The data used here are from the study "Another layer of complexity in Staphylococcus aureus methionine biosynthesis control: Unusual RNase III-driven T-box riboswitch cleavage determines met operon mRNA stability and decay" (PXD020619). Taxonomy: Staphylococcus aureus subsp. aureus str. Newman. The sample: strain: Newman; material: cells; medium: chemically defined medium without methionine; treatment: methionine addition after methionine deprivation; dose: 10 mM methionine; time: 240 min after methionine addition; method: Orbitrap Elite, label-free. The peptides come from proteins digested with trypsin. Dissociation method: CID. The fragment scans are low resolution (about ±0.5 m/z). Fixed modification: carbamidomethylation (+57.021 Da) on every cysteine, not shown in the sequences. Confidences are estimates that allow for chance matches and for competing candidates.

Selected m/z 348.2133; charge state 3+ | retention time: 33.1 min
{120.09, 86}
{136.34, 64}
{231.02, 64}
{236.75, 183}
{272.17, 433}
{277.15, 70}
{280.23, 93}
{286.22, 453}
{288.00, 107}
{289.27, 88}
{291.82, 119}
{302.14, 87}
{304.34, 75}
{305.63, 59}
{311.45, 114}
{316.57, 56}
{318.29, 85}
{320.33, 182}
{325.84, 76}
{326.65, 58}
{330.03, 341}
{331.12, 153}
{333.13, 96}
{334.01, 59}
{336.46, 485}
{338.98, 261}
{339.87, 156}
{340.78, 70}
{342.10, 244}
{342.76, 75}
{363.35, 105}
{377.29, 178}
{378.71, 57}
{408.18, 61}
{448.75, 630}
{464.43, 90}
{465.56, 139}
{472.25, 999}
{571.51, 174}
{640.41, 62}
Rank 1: KTEIVSIPR
Match confidence: highly likely
Alternatives: -
Modified residues: none
Formula: C46H83N13O14
Theoretical neutral mass: 1041.6182 Da
Precursor error: -0.2 ppm
Matched intensity: 48%
Bonds covered: 3 of 8
Organism: Staphylococcus aureus
Precursor neutral mass: 1041.618 Da
Order not fixed by the main ion series: K1-E3, I4-S6, P8-R9
Peak assignments: y2 (272.17), y6++ (342.76), b6++ (330.03), y8-H2O++ (448.75), b6-H2O (640.41), b7-H2O++ (377.29), y4++ or b4++ (236.75), y5++ or b5++ (286.22), y4 or b4 (472.25)